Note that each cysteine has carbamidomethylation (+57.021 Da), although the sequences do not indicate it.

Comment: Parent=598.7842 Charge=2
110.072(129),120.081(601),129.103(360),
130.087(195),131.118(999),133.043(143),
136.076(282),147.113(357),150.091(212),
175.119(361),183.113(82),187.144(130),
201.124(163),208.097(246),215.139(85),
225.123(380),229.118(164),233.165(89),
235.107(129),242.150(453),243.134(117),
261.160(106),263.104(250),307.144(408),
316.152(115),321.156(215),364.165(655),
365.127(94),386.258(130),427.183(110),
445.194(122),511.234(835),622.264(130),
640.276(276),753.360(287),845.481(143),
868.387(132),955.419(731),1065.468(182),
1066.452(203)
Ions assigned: 120.08 -> imm. F, 129.10 -> y1-18, 130.09 -> y1-17, 133.04 -> imm. C(cam), 147.11 -> y1, 201.12 -> int(DL-28), 215.14 -> int(LE-28), 225.12 -> b2-17, 229.12 -> int(DL), 242.15 -> b2, 243.13 -> int(LE), 307.14 -> y2, 316.15 -> int(SDL), 364.17 -> y3, 365.13 -> int(FGC), 427.18 -> b4-17, 445.19 -> int(SDLE), 511.23 -> y4, 622.26 -> y5-18, 640.28 -> y5, 753.36 -> y6, 868.39 -> y7, 955.42 -> y8, 1065.47 -> y9-18, 1066.45 -> y9-17
Sequences that fit:
1. LQSDLEFGCK [confident]
Modified residues: only the fixed ones; Molecular formula: C51H81N13O18S; Explained intensity: 68%; Bond coverage: 8 of 9; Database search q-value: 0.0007; Order not shown by the fragments: L1-Q2

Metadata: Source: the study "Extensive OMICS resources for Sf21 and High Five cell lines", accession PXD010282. Species in the dataset: Spodoptera frugiperda and Trichoplusia ni. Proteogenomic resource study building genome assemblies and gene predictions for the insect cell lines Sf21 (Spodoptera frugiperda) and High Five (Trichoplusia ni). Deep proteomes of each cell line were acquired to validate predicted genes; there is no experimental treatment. Recorded for this sample: strain: Sf21; material: cells; extract: tryptic peptides, high pH reversed-phase prefractionated; method: MaxQuant Andromeda peak list, HCD FTMS. The digesting enzyme was trypsin. Multiply charged fragments may be listed at their singly charged m/z, since the data were charge-deconvoluted.